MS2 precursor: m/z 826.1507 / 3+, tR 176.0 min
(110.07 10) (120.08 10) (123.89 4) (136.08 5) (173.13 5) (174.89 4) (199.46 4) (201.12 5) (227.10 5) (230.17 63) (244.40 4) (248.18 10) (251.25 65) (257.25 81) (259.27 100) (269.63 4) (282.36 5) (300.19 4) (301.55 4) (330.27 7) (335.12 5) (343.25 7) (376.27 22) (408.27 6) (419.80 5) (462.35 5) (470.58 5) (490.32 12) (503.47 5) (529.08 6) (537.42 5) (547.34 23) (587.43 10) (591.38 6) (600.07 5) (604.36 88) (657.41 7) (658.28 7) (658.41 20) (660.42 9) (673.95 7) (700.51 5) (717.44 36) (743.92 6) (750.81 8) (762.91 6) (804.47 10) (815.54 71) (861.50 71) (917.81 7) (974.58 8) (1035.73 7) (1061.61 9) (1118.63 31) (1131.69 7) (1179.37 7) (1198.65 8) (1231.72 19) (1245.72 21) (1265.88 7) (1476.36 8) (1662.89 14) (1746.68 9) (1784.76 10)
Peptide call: (tmt)-K(tmt)LDPFADLGSLGSIGGNK(tmt)
Confidence in the match: almost certain
Elemental formula: C103[13C]12H189N24[15N]3O32; Matched intensity: 50%; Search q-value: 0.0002; Taxon: Mytilus galloprovincialis; Stretches of unproven order: P4-D7
Fragment annotation: y4 604.36, y7 861.50, b3 815.54, tag ion 230.17, y5 717.44, y10 1118.63, y3 547.34, y1 376.27, b7 1245.72, y11 1231.72, y2 490.32, b1 587.43, y6 804.47, immonium F 120.08, y9 1061.61, y8 974.58, b3(2+) 408.27, b2 700.51, int SL-CO 173.13, int SL 201.12

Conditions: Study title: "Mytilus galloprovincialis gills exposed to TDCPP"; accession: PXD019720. Origin (species): Mytilus galloprovincialis. Sample conditions: run type: fraction series; material: gills; mixed conditions: control, solvent control (acetone) and TDCPP 10 µg/L at 7 and 28 days; extract: high pH reversed-phase peptide fraction; fraction: fraction 7. Digestion was done with trypsin. Spectrometer: LTQ Orbitrap Elite.